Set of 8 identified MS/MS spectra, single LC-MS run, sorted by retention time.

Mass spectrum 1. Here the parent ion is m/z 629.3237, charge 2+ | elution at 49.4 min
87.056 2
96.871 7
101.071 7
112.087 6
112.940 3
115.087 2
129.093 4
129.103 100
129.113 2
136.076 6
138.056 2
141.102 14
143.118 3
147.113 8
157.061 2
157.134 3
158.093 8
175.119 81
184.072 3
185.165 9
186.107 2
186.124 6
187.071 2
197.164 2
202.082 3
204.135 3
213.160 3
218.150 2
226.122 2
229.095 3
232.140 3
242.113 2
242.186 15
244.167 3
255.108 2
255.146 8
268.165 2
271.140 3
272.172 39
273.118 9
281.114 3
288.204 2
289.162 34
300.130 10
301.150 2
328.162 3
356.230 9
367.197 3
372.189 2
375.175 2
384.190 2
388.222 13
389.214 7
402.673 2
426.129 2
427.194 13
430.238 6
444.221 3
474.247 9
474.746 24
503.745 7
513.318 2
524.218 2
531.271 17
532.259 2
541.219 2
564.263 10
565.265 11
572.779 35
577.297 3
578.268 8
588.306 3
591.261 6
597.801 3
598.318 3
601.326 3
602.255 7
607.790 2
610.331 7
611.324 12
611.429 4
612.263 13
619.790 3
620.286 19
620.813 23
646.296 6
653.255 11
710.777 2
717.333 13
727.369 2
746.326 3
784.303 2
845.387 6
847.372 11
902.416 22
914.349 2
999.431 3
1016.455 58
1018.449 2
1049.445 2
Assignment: IKNGQADGMAPR - firm
Formula: C51H88N18O17S; Residues the ladder does not order: M9-A10
Peak labels: y1 (175.119), y2 (272.172), y4 (474.247), y5 (531.271), y6 (646.296), y7 (717.333), y8 (845.387), y9 (902.416), y10 (1016.455), y11++ (572.779), b2 (242.186), b3 (356.230), b7 (727.369), y1-NH3 (158.093), y2-NH3 (255.146), y10-NH3 (999.431), y11-NH3++ (564.263), b8-NH3++ (384.190), precursor-NH3++ (620.813), internal-AD (187.071), internal-NGQ (300.130), immonium N (87.056), immonium Q (101.071), immonium R-NH3 (112.087), immonium R (129.113)

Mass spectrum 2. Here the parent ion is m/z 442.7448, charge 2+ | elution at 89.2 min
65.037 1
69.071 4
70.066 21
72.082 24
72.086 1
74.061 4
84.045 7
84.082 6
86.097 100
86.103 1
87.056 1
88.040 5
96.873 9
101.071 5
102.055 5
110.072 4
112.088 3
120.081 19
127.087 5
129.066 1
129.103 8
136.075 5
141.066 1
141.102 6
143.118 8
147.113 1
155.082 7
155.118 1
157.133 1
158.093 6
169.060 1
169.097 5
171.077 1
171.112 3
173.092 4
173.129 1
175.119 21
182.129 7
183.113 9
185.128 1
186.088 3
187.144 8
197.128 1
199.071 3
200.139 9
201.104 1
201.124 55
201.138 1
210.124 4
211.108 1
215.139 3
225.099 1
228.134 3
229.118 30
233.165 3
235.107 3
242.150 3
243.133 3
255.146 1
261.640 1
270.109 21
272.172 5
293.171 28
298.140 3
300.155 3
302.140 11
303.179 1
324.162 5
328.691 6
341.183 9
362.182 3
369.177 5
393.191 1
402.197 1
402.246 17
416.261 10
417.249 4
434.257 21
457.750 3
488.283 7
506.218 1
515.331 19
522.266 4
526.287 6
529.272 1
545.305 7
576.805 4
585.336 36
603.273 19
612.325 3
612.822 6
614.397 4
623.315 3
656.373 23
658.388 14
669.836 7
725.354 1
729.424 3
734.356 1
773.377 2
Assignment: DIAPAIER - good
Formula: C38H65N11O13; Residues the ladder does not order: D1-I2, I6-E7
Peak labels: y1 (175.119), y3 (417.249), y4 (488.283), y5 (585.336), y5++ (293.171), y6 (656.373), y6++ (328.691), b2 (229.118), b3 (300.155), y1-NH3 (158.093), b2-H2O (211.108), a1 (88.040), a2 (201.124), internal-AP-CO (141.102), internal-IA-CO (157.133), internal-AP (169.097), internal-IA (185.128), internal-IE-CO (215.139), internal-IE (243.133), immonium P (70.066), immonium E-H2O (84.045), immonium L/I (86.097), immonium E (102.055), immonium R-NH3 (112.088)

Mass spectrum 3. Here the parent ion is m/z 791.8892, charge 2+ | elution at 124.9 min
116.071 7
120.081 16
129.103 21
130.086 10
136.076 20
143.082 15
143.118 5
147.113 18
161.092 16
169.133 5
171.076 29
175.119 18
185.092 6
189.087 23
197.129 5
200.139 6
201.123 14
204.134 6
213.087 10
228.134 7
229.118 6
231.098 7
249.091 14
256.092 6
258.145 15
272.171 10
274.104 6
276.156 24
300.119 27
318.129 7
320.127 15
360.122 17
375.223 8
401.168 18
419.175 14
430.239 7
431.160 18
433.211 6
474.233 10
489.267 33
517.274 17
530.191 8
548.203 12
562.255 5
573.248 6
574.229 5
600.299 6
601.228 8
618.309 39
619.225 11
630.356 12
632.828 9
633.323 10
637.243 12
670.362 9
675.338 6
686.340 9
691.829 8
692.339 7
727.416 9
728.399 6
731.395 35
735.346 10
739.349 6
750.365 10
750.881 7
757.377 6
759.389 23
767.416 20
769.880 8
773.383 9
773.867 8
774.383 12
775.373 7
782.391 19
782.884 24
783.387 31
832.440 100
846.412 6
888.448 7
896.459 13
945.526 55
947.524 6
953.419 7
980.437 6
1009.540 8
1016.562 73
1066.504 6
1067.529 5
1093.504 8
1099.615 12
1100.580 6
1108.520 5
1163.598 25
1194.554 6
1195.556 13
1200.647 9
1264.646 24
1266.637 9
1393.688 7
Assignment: LSEDELEHLSGTPR - firm
Formula: C66H107N19O26; Residues the ladder does not order: E3-E5, G11-T12
Peak labels: y1 (175.119), y2 (272.171), y4 (430.239), y5 (517.274), y6 (630.356), y7 (767.416), y8 (896.459), y9 (1009.540), y12++ (691.829), y13++ (735.346), b2 (201.123), b5 (574.229), b8 (953.419), b9 (1066.504), y11-H2O++ (618.309), precursor-H2O++ (782.884), precursor-H2O++ iso1 (783.387)
Looks chimeric with: STETM(ox)ALTLENVEK/2 at m/z 791.39, with y1 (147.113), b2 (189.087), y2 (276.156), b3 (318.129), y3 (375.223), b4 (419.175), y4 (489.267), y6 (731.395), y7 (832.440), y8 (945.526), y9 (1016.562), b10 (1093.504), y10 (1163.598), y11 (1264.646), y12 (1393.688)

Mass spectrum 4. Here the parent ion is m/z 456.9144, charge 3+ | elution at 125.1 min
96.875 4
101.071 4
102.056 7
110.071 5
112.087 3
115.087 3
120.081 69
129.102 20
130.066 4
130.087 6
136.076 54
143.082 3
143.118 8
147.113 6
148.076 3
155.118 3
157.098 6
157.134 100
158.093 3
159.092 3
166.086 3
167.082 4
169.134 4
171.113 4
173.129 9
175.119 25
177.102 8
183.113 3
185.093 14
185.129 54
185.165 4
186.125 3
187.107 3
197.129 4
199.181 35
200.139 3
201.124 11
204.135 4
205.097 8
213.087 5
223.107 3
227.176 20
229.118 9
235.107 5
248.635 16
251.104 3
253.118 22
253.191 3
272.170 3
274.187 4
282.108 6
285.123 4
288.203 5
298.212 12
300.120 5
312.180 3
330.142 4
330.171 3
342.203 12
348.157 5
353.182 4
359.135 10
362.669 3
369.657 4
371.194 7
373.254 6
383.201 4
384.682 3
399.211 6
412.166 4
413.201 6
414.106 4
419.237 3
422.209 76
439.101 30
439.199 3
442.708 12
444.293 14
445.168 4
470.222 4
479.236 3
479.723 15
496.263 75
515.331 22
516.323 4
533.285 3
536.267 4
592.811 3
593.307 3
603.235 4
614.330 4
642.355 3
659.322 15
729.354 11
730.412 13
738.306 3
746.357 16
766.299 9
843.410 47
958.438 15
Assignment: ALLLDPSYPSHR - firm
Formula: C62H97N17O18; Residues the ladder does not order: A1-L2
Peak labels: y1 (175.119), y2 (312.180), y3 (399.211), y4 (496.263), y4++ (248.635), y5 (659.322), y5++ (330.171), y6 (746.357), y7 (843.410), y7++ (422.209), y8 (958.438), y8++ (479.723), y9++ (536.267), y10++ (592.811), b2 (185.129), b3 (298.212), y1-NH3 (158.093), y4-NH3 (479.236), y7-H2O++ (413.201), a2 (157.134), internal-PS-CO (157.098), internal-PS-H2O (167.082), internal-PS (185.093), internal-LL-CO (199.181), internal-LD-CO (201.124), internal-DP (213.087), internal-SY-CO (223.107), internal-LL (227.176), internal-LD (229.118), internal-SY (251.104), internal-DPS-H2O (282.108), internal-DPS (300.120), internal-PSY-H2O (330.142), internal-LLD (342.203), internal-PSY (348.157), immonium H (110.071), immonium R-NH3 (112.087), immonium Y (136.076), y10++ iso1 (593.307)

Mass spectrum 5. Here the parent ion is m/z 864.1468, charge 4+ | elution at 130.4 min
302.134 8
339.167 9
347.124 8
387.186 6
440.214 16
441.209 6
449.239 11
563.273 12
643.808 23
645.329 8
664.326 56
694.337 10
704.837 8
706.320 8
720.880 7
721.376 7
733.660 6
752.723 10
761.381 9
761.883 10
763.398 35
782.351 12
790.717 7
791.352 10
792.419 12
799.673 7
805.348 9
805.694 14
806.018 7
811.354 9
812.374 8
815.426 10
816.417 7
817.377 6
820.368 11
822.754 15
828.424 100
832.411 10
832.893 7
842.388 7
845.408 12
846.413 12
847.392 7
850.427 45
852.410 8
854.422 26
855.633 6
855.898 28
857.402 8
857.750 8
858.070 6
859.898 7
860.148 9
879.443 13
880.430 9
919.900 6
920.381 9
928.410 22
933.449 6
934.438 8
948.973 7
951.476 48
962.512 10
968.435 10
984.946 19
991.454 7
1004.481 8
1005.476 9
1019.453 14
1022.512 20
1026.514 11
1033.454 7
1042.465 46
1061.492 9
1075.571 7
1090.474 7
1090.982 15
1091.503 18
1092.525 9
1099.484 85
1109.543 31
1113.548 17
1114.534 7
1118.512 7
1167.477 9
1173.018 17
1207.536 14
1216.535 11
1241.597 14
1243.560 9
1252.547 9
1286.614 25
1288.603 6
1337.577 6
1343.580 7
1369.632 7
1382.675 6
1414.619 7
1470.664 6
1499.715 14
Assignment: DTGNSVQLEDRHTDATDIDNFSATSVTNNSTK - good
Formula: C139H221N43O60; Residues the ladder does not order: D1-A15, N29-K32
Peak labels: y4 (449.239), y5 (563.273), y6 (664.326), y7 (763.398), y8 (850.427), y9 (951.476), y10 (1022.512), y11 (1109.543), y16++ (857.402), b15++ (820.368), b17++ (928.410), b18++ (984.946), b19++ (1042.465), b20++ (1099.484), b21++ (1173.018), b21+++ (782.351), b22++ (1216.535), b22+++ (811.354), y8-H2O (832.411), y9-NH3 (934.438), y10-NH3 (1005.476), y11-NH3 (1092.525), b17-NH3++ (919.900), b19-H2O++ (1033.454), b20-H2O++ (1090.474), b20-NH3++ (1090.982), b22-H2O++ (1207.536), b25-NH3++ (1337.577), precursor-NH3++++ (859.898), precursor-NH3++++ iso1 (860.148)
Looks chimeric with: LSADVQSFSPSSSSLSK/2 at m/z 863.93, with b4 (387.186), y9 (879.443), y10 (1026.514), y11 (1113.548), y12 (1241.597)

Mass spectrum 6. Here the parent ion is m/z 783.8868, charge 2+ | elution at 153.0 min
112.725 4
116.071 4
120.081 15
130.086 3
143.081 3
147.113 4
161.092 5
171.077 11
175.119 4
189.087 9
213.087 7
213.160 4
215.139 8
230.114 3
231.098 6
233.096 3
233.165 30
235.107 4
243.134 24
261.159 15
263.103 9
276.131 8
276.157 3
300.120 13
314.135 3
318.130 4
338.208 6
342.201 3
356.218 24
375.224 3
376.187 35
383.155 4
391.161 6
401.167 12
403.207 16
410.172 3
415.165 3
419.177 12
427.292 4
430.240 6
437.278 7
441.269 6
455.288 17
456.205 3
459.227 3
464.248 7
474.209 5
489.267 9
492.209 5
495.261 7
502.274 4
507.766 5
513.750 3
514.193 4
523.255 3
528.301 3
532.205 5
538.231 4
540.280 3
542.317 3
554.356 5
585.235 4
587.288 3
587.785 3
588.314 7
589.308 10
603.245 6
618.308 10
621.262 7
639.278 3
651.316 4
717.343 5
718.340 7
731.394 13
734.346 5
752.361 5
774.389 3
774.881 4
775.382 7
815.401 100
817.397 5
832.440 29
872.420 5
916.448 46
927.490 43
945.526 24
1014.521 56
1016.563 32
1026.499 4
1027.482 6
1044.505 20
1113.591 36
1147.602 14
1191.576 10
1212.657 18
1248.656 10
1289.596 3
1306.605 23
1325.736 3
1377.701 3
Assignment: IFDFQTPESVGGNR - good
Formula: C69H103N19O23; Residues the ladder does not order: I1-F2, P7-E8, G11-N13
Peak labels: y1 (175.119), y4 (403.207), y5 (502.274), y6 (589.308), y8 (815.401), y9 (916.448), y10 (1044.505), y11 (1191.576), y12 (1306.605), b2 (261.159), b3 (376.187), b4 (523.255), b5 (651.316), b6 (752.361), y10-H2O (1026.499), y10-NH3 (1027.482), y10-H2O++ (513.750), y11-H2O++ (587.288), b6-H2O (734.346), a2 (233.165), a4 (495.261), precursor-H2O++ (774.881), internal-PES (314.135), internal-DFQ (391.161), internal-FDF (410.172), internal-DFQT (492.209), internal-FDFQ (538.231), immonium F (120.081), y11-H2O++ iso1 (587.785), precursor-H2O++ iso1 (775.382)
Looks chimeric with: STETMALTLENVEK/2 at m/z 783.39, with y1 (147.113), b2 (189.087), y2 (276.157), b3 (318.130), y3 (375.224), b4 (419.177), y4 (489.267), y5 (618.308), y6 (731.394), y7 (832.440), y8 (945.526), y9 (1016.563), y10 (1147.602), y11 (1248.656), y12 (1377.701)

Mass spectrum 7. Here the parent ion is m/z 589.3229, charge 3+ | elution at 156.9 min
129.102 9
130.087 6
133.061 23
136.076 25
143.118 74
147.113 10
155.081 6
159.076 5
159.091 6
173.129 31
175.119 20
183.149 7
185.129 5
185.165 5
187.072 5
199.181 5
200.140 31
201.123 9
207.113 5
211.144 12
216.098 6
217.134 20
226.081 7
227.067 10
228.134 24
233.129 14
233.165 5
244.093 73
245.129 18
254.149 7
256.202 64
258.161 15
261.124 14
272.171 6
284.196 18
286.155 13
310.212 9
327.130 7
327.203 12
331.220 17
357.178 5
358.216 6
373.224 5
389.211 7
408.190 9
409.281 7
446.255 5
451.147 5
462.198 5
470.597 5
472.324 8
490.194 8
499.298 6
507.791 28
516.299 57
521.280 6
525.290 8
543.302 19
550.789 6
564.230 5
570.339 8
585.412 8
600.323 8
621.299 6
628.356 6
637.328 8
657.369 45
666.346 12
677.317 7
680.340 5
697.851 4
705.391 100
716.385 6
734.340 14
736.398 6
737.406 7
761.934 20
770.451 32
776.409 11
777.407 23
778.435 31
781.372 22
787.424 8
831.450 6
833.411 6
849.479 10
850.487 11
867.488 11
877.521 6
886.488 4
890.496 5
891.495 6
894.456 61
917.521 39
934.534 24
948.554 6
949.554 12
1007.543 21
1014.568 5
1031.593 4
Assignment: DQIPLVVIETDPDRR - firm
Formula: C76H128N22O26; Residues the ladder does not order: D1-Q2, P4-L5, V7-D11, P12-D13
Peak labels: y1 (175.119), y2 (331.220), y4 (543.302), y9++ (550.789), y10++ (600.323), y12++ (705.391), y12+++ (470.597), y13++ (761.934), b2 (244.093), b3 (357.178), y4-H2O (525.290), b2-H2O (226.081), b2-NH3 (227.067), b14-H2O++ (787.424), a2 (216.098), internal-PLV (310.212), internal-PLVV (409.281)
Looks chimeric with: YPFLSANIPR/2 at m/z 589.32, with b2 (261.124), y2 (272.171), b3 (408.190), y4 (499.298), b4 (521.280), y5 (570.339), y6 (657.369), y7 (770.451), y8 (917.521), y9 (1014.568)

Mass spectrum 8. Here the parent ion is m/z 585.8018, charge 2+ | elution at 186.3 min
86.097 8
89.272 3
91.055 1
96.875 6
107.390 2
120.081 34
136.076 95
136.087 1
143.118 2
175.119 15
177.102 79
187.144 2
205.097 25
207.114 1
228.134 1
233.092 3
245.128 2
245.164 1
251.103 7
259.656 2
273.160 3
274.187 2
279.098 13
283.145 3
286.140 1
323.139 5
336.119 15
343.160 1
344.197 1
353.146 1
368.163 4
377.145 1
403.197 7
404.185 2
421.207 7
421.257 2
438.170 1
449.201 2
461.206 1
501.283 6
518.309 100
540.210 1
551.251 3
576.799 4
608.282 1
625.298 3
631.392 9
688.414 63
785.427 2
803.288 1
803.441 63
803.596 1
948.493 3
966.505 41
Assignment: GFYDGLPFVR - firm
Formula: C57H79N13O14; Residues the ladder does not order: G1-F2
Peak labels: y1 (175.119), y2 (274.187), y3 (421.257), y4 (518.309), y5 (631.392), y6 (688.414), y7 (803.441), y8 (966.505), b2 (205.097), b3 (368.163), b5 (540.210), y4-NH3 (501.283), y7-H2O (785.427), y8-H2O (948.493), a2 (177.102), precursor-H2O++ (576.799), internal-PF (245.128), internal-YD-CO (251.103), internal-YD (279.098), internal-DGL (286.140), internal-YDG (336.119), internal-PFV (344.197), internal-YDGL (449.201), immonium L/I (86.097), immonium F (120.081), immonium Y (136.076)

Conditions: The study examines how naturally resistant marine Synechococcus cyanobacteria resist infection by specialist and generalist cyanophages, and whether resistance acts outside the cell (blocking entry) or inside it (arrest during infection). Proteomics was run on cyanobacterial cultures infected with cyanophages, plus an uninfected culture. Conditions of this sample: organism: Synechococcus; treatment: cyanophage infection. Proteins were proteolysed with trypsin. Setup: Q Exactive, HCD.